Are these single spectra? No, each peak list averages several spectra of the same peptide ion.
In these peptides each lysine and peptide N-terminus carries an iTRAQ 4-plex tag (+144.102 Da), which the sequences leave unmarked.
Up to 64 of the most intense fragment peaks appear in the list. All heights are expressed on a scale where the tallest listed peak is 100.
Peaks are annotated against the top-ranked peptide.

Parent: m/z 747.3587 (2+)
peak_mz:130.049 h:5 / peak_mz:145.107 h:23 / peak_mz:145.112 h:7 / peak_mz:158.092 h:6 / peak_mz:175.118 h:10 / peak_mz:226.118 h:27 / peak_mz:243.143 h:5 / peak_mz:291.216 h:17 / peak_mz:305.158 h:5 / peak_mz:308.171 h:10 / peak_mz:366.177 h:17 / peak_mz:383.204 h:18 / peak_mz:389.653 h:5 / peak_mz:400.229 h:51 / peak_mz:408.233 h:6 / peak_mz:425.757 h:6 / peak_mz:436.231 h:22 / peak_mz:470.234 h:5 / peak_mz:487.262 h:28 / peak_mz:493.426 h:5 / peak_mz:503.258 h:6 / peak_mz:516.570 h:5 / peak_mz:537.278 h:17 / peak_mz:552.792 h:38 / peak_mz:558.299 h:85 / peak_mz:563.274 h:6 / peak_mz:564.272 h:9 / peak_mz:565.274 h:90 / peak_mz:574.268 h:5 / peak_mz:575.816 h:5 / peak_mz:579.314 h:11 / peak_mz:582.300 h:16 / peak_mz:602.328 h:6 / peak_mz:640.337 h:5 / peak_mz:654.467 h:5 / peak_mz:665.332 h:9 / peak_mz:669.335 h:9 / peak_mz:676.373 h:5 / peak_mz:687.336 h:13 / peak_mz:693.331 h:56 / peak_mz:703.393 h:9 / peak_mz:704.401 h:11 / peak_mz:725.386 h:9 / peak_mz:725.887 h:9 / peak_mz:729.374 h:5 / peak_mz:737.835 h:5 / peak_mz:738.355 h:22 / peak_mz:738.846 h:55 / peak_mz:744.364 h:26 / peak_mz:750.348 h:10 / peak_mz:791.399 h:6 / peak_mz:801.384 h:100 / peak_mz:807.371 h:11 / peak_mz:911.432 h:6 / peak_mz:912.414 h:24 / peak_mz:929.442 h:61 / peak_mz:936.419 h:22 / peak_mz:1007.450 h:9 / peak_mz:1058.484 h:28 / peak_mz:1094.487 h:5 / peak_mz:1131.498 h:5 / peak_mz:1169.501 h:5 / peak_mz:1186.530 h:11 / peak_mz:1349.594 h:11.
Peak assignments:
tag ion: 145.107
y1-NH3+: 158.092
y1+: 175.118
internal PQ: 226.118
b1+: 308.171
y3-NH3+: 383.204
y3+: 400.229
a2+: 408.233
b2+: 436.231
y4-NH3+: 470.234
y4+: 487.262
a3+: 537.278
y5+: 558.299
b3+: 565.274
a4+: 665.332
y6-H2O+: 669.335
y6+: 687.336
b4+: 693.331
parent-H2O++: 738.355
parent-NH3++: 738.846
y7+: 744.364
b5+: 750.348
y8+: 801.384
b6+: 807.371
y9-H2O+: 911.432
y9-NH3+: 912.414
y9+: 929.442
b7+: 936.419
b8+: 1007.450
y10+: 1058.484
b9+: 1094.487
y11-NH3+: 1169.501
y11+: 1186.530
Peptide call: YQEQGGEASPQR 0.99
Elemental formula: C59[13C]3H96N19[15N]O23
Monoisotopic mass: 1492.7028 Da
Stretches of unproven order: P10-Q11

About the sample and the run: The sample analysed here came from Plasmodium falciparum. Fragmentation method: HCD.